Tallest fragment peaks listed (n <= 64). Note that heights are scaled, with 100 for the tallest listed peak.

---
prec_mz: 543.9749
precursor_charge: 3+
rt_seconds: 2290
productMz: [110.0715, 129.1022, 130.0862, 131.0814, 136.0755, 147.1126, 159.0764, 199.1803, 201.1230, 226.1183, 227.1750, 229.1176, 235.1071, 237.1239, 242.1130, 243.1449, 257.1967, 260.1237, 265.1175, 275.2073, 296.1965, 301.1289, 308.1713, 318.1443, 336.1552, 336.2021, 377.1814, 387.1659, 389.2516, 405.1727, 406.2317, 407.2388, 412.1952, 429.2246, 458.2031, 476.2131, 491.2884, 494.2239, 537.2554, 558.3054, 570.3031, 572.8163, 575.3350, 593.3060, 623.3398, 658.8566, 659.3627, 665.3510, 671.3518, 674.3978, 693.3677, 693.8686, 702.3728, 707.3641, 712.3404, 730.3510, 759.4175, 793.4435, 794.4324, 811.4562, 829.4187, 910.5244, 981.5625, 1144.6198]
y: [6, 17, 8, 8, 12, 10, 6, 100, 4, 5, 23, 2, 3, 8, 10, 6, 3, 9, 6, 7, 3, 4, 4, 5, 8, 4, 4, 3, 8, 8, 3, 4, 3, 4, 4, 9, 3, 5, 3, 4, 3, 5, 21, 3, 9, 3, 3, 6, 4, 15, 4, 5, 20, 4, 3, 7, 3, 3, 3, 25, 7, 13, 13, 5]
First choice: LLSATYAVHVWNKK [secure, 99%]
Modified residues: none | Theoretical neutral mass: 1628.9039 Da | Precursor error: -0.6 ppm | Explained intensity: 84% | Bonds covered: 12 of 13 | Protein: Lactosylceramide 4-alpha-galactosyltransferase (A4GALT, Q9NPC4) | Stretches of unproven order: none
Peak assignments: 147.1126 (y1) | 275.2073 (y2) | 389.2516 (y3) | 575.3350 (y4) | 674.3978 (y5) | 811.4562 (y6) | 406.2317 (y6^2) | 910.5244 (y7) | 981.5625 (y8) | 491.2884 (y8^2) | 1144.6198 (y9) | 572.8163 (y9^2) | 623.3398 (y10^2) | 658.8566 (y11^2) | 702.3728 (y12^2) | 227.1750 (b2) | 129.1022 (y1-H2O) | 130.0862 (y1-NH3) | 257.1967 (y2-H2O) | 558.3054 (y4-NH3) | 794.4324 (y6-NH3) | 693.3677 (y12-H2O^2) | 296.1965 (b3-H2O) | 199.1803 (a2) | 131.0814 (int(SA-CO)) | 159.0764 (int(SA)) | 201.1230 (int(LS)) | 235.1071 (int(YA)) | 237.1239 (int(TY-CO)) | 242.1130 (int(SAT-H2O)) | 243.1449 (int(NK)) | 260.1237 (int(SAT)) | 265.1175 (int(TY)) | 301.1289 (int(WN)) | 308.1713 (int(AVH)) | 318.1443 (int(ATY-H2O)) | 336.1552 (int(ATY)) | 336.2021 (int(VHV)) | 407.2388 (int(AVHV)) | 429.2246 (int(WNK)) | 537.2554 (int(HVWN)) | 110.0715 (imm(H)) | 136.0755 (imm(Y)) | 659.3627 (y11^2 M+1) | 693.8686 (y12-H2O^2 M+1)

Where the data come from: The sample comes from Homo sapiens. Proteins were digested with trypsin. Note that fragmentation was by HCD.